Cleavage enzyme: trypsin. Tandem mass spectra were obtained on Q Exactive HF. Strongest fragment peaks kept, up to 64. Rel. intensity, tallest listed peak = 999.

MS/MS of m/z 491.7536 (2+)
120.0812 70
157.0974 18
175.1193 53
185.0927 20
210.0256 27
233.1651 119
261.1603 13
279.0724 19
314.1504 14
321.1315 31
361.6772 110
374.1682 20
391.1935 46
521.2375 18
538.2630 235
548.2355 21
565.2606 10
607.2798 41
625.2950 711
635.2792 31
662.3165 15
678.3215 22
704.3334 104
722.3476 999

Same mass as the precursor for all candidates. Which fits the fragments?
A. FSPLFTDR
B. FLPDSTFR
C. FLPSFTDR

C, that is, FLPSFTDR. For the b and y ions, the match counts are 3 for A, 5 for B and 7 for C.

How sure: very high
Explained peaks: 175.1193 y1, 391.1935 y3, 538.2630 y4, 625.2950 y5, 722.3476 y6, 361.6772 y6++, 261.1603 b2, 374.1682 y3-NH3, 521.2375 y4-NH3, 607.2798 y5-H2O, 704.3334 y6-H2O, 233.1651 a2, 157.0974 int. PS-CO, 185.0927 int. PS, 548.2355 int. PSFTD, 120.0812 Imm-F